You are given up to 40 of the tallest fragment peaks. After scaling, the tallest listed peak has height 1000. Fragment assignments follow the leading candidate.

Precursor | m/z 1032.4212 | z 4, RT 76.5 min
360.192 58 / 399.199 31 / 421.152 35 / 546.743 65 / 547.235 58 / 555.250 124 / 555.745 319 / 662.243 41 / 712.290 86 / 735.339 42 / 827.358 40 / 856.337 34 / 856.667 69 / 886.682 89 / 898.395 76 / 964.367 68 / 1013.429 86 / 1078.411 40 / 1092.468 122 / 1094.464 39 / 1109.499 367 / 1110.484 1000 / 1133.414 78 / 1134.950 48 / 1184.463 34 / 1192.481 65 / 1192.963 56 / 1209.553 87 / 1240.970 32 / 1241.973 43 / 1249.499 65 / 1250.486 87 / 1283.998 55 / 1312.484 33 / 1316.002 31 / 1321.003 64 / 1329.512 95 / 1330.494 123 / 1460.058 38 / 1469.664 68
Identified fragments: 360.192 [internal-PYV] | 399.199 [y3+] | 421.152 [internal-C(cam)PY] | 546.743 [y10-H2O++] | 547.235 [y10-NH3++] | 555.745 [y10++] | 662.243 [b6+] | 735.339 [y13++] | 827.358 [y7+] | 898.395 [y8+] | 964.367 [b17++] | 1013.429 [y9+] | 1078.411 [b19++] | 1092.468 [y10-H2O+] | 1110.484 [y10+] | 1133.414 [b10+] | 1134.950 [b20++] | 1192.481 [b21++] | 1209.553 [y11+] | 1240.970 [b22-NH3++] | 1249.499 [b22++] | 1321.003 [b23-NH3++] | 1329.512 [b23++] | 1469.664 [y13+]
Interpretation: IGDTC(cam)DNNQDIDEDGHQNNLDNC(cam)PYVPN(deam)ANQADHDK, probability 0.85
Molecular formula: C164H244N52O70S2
Bonds covered: 14 of 35
Protein match: Thrombospondin-1 (THBS1, P07996)

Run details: The specimen is from Homo sapiens. Sample details: strain: OVCAR433; material: exosomes from cell culture; health: epithelial ovarian cancer; method: Q Exactive LC-MS/MS. The peptides come from proteins digested with trypsin. Fragmentation = HCD.